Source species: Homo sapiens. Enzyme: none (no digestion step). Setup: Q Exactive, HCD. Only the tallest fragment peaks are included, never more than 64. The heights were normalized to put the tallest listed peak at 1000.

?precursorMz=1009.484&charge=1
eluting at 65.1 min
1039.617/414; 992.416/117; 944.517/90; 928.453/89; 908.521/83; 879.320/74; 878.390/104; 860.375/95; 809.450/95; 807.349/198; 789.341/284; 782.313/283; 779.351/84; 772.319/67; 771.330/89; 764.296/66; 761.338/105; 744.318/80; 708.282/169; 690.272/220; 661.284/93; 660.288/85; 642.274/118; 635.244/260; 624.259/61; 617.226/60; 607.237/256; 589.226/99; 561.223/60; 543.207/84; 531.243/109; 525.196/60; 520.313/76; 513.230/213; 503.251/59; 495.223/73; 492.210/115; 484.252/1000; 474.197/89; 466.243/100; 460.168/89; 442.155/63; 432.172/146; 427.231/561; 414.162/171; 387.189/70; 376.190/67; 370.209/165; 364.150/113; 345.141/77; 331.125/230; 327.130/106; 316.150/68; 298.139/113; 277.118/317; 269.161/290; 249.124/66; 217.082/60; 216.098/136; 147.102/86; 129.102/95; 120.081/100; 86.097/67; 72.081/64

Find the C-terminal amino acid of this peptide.
The residue is leucine or isoleucine (L/I).

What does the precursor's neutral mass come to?
1008.477 Da, obtained as 1 × (m/z − 1.00728).

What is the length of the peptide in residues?
Number of residues: 9.

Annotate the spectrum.
imm(V) (72.081) | imm(L/I) (86.097) | imm(F) (120.081) | a2 (249.124) | b2 (277.118) | internal DTV-H2O (298.139) | internal DTV (316.150) | internal ESQ-H2O (327.130) | internal SQD (331.125) | internal ESQ (345.141) | b3 (364.150) | internal DTVA (387.189) | internal SQDT (432.172) | internal ESQD (460.168) | b4-H2O (474.197) | b4 (492.210) | b5-H2O (589.226) | b5 (607.237) | b6-H2O (690.272) | b6 (708.282) | b7-H2O (789.341) | b7 (807.349) | b8-H2O (860.375) | b8 (878.390)

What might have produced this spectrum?
FESQDTVAL
Chance of being right: 99%